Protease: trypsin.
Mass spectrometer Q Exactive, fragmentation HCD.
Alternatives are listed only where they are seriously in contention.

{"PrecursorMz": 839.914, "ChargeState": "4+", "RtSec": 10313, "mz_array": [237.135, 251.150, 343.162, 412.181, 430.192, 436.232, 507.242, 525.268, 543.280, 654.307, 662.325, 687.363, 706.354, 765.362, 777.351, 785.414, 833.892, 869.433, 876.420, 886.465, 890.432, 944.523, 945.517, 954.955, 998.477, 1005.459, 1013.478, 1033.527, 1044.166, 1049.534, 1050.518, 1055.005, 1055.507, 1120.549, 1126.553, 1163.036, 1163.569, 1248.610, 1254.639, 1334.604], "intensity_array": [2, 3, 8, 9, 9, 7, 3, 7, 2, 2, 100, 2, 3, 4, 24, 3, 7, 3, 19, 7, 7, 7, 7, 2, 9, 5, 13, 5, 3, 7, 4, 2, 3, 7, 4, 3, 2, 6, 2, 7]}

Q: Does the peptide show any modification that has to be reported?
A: Yes, it is modified: carbamidomethylation on C17.

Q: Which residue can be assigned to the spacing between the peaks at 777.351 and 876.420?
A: The gap is 99.069, which matches valine (V), residue mass 99.068.

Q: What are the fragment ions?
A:
* 237.135 = int(HV)
* 251.150 = int(LH)
* 343.162 = b3
* 412.181 = b4-H2O
* 430.192 = b4
* 436.232 = y3
* 507.242 = y8++
* 525.268 = b5-H2O
* 543.280 = b5
* 662.325 = y5
* 765.362 = y12++
* 777.351 = y6
* 785.414 = b7
* 833.892 = y13++
* 869.433 = b8-NH3
* 876.420 = y7
* 886.465 = b8
* 890.432 = y14++
* 954.955 = y15++
* 998.477 = y16++
* 1013.478 = y8
* 1033.527 = b9
* 1055.005 = y17++
* 1055.507 = y17++ isotope
* 1120.549 = b10
* 1126.553 = y9
* 1163.569 = b20-H2O++
* 1248.610 = b11
* 1254.639 = y10

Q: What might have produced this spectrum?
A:
1) NLDSIKNTFSQLSELHC(cam)DKLHVDPENFR (prob. 99%)

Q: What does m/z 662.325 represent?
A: m/z 662.325 = y5; the last 5 residues (PENFR), charge 1+.

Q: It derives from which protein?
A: Hemoglobin subunit beta (LOC100222646, A0A674HT86), residues 237 to 264 (shared; other genes: 2).

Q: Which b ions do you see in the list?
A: b3, b4, b5, b7, b8, b9, b10 and b11.

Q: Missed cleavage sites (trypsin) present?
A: 2 missed, following K6 and K19.